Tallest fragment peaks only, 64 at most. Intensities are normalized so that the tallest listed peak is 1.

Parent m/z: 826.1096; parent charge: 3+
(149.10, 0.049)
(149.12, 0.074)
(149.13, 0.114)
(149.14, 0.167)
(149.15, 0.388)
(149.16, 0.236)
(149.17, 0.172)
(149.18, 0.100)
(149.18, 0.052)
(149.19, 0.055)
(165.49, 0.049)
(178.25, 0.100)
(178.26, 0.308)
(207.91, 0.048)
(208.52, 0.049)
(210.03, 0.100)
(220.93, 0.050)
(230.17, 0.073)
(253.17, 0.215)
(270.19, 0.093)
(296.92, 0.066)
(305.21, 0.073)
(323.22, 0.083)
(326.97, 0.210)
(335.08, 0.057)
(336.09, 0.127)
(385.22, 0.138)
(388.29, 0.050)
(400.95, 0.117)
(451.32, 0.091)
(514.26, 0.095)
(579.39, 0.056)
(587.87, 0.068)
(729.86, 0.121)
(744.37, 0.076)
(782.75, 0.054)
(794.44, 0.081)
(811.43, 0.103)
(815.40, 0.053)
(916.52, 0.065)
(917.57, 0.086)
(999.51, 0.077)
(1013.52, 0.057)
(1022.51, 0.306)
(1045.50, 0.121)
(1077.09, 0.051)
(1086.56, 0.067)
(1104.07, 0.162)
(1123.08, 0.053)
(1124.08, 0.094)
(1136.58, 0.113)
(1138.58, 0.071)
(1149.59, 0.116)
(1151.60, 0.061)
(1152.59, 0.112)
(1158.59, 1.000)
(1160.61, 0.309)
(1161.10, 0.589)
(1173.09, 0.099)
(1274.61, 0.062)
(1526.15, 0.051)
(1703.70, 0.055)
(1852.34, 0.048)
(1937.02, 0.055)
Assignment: IRDEMVATEQERTPLQQK(+304.21)
Conf.: almost certain
PTMs: a TMTpro tag on K18; Formula: C98[13C]7H179N29[15N]2O35S; Monoisotopic mass: 2475.3076 Da; Error: -0.3 ppm; Matched intensity: 19%; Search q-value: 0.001; Source protein: Sarcoplasmic/endoplasmic reticulum calcium ATPase 2 (Atp2a2, O55143); Position in protein: 235-252; Taxon: Mus musculus; Measured neutral mass: 2475.307 Da
Interpreted peaks: {"451.32": "y1 +K(+304.21)", "579.39": "y2 +Q", "917.57": "y5 +PLQ", "587.87": "y7²⁺ +RT", "916.52": "y13²⁺", "1104.07": "y16²⁺ +DEM", "270.19": "b2 +IR", "385.22": "b3 +D", "514.26": "b4 +E", "744.37": "b6 +MV", "815.40": "b7 +A", "1045.50": "b9 +TE", "729.86": "b12²⁺ +QER", "1013.52": "b17²⁺", "253.17": "b2-NH3", "305.21": "cleaved tag"}

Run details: The sample originates from Mus musculus. Sample details: material: heart. Protease for the digest: trypsin. Run on Orbitrap Fusion Lumos, fragmented with HCD.